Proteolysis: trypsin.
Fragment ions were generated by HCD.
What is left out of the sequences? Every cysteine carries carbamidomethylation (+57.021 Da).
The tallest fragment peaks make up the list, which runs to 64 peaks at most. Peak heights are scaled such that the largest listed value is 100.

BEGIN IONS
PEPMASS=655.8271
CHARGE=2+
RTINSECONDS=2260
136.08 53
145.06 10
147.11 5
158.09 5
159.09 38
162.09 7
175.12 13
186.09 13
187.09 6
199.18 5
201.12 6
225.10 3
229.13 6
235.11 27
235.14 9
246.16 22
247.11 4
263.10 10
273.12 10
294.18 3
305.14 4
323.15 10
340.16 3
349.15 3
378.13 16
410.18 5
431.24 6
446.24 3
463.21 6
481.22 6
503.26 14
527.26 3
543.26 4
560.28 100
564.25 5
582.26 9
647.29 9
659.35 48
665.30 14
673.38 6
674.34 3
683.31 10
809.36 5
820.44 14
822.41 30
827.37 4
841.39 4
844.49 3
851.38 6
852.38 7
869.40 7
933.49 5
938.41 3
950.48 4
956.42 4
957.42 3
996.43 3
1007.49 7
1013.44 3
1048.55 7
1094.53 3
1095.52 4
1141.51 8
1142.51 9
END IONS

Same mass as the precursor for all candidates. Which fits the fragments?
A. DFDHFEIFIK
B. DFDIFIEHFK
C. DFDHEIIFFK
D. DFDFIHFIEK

Answer: B, DFDIFIEHFK. b and y ions with a match: 4 for A, 8 for B, 5 for C and 5 for D.

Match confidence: 99%
Fragment annotation:
147.11	y1
235.11	a2
263.10	b2
294.18	y2
378.13	b3
431.24	y3
527.26	internal FIEH
543.26	y4-NH3
560.28	y4
820.44	y6
1048.55	y8
Another precursor seems to contribute: NAHSATTWSGQYVGGAEAR, charge 3, m/z 654.98; its peaks: y1 175.12, b2 186.09, y2 246.16, b3 323.15, b4 410.18, y4 446.24, b5 481.22, y5 503.26, b6 582.26, y7 659.35, b7 683.31, y8 822.41, b8 869.40, y9 950.48, b9 956.42, y10 1007.49, b10 1013.44, y11 1094.53